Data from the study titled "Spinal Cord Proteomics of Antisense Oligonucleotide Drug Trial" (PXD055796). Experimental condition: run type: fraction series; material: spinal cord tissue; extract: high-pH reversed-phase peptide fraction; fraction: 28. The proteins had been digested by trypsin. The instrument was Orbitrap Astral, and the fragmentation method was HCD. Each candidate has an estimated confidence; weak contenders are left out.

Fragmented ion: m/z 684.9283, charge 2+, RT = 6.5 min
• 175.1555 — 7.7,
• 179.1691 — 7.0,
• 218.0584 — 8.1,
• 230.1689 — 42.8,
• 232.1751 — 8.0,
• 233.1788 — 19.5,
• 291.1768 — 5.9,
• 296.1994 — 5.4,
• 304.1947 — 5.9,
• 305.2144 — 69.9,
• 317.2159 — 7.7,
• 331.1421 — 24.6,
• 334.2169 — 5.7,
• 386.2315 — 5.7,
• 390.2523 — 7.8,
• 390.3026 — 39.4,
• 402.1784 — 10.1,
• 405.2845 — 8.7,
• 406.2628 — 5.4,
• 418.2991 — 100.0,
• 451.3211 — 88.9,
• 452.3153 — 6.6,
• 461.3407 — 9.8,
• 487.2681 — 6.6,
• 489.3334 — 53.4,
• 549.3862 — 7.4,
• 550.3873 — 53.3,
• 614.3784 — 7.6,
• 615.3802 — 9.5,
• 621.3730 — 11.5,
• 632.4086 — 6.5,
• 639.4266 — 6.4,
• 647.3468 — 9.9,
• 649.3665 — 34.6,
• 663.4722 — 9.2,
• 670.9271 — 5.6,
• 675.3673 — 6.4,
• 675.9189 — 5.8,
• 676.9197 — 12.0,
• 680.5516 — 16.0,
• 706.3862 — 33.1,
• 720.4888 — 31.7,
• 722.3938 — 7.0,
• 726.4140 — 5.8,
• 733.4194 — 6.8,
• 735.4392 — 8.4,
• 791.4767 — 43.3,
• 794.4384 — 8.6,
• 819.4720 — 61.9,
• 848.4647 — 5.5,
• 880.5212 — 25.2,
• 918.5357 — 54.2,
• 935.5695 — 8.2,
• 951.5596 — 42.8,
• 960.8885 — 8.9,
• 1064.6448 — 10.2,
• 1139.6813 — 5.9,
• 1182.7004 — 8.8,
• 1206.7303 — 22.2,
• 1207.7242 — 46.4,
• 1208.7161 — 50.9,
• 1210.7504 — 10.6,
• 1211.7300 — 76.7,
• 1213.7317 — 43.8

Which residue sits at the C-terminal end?
K, that is, lysine.

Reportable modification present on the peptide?
Yes, the peptide is modified: a TMTpro tag on the N-terminus, carbamidomethylation on C3 and a TMTpro tag on K7.

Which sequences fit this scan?
(tmtpro)-LAC(cam)GLVK(tmtpro) (prob. 99%)

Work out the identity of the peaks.
218.06 -> internal C(cam)G, 305.21 -> intact tag, 331.14 -> internal C(cam)GL, 390.30 -> a1, 402.18 -> internal AC(cam)GL, 418.30 -> b1, 451.32 -> y1, 461.34 -> a2, 489.33 -> b2, 550.39 -> y2, 621.37 -> a3, 649.37 -> b3, 663.47 -> y3, 675.92 -> parent-H2O++, 706.39 -> b4, 720.49 -> y4, 791.48 -> a5, 819.47 -> b5, 880.52 -> y5, 918.54 -> b6, 951.56 -> y6

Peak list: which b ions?
b1, b2, b3, b4, b5 and b6.

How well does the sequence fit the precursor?
Computed m/z 684.9301, giving -2.6 ppm error.